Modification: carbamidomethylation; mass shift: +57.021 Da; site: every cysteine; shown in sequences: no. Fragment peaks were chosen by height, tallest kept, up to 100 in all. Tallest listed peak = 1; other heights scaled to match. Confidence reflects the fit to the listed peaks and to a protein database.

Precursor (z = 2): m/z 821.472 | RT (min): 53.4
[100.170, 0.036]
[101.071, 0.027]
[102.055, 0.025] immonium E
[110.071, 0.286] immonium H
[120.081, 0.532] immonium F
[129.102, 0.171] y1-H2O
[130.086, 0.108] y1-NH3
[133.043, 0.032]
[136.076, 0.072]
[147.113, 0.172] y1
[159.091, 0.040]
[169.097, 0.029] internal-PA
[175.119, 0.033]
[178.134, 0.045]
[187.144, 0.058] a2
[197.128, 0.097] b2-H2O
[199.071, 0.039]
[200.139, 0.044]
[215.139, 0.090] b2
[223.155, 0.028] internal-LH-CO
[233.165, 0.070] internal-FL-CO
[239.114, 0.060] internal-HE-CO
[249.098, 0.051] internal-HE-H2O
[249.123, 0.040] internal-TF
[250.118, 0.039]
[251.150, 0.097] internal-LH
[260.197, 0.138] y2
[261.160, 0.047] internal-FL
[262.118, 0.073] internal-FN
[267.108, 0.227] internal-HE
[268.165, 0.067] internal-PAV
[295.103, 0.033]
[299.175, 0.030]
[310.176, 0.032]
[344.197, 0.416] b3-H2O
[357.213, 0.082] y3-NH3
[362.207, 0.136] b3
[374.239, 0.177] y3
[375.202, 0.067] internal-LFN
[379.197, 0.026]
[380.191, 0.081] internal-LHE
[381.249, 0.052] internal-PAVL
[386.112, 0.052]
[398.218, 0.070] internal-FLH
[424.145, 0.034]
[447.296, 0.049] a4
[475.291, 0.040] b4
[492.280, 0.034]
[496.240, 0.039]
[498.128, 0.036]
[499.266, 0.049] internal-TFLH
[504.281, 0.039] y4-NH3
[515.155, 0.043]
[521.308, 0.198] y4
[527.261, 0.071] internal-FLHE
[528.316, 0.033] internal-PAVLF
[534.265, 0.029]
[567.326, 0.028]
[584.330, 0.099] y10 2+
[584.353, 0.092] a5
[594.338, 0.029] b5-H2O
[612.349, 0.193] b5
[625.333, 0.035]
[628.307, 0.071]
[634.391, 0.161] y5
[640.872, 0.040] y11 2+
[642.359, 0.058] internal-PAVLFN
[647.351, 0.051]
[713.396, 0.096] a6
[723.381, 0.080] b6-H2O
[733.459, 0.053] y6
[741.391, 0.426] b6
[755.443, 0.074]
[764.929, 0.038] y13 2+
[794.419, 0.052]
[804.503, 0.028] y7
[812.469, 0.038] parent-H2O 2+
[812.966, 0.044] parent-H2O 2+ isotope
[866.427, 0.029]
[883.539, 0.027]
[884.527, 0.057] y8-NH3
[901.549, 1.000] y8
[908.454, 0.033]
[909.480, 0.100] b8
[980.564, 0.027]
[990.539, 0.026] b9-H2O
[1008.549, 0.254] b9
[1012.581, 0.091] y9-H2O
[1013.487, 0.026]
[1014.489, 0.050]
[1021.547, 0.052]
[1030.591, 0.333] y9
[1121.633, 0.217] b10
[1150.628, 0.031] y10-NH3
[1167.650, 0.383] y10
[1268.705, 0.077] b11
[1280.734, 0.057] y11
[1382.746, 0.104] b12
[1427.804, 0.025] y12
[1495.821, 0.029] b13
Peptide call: LTFLHEPAVLFNLK
Match probability: 99%
Other contenders: -
Mods: none
Elemental formula: C80H124N18O19
Calculated mass: 1640.9290 Da
Bonds covered: 13 of 13
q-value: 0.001
Organism: Homo sapiens
Observed mass: 1640.929 Da
Cleavage: one end was not made by the enzyme
Order not shown by the fragments: none

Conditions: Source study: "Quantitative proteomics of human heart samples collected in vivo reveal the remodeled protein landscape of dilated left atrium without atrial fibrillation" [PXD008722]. organism=Homo sapiens. Conditions of this sample: material: right atrium biopsy; clinical group: mitral valve regurgitation; fraction: 6. Protease: trypsin. The mass spectrometer used was Q Exactive, with HCD as the fragmentation method.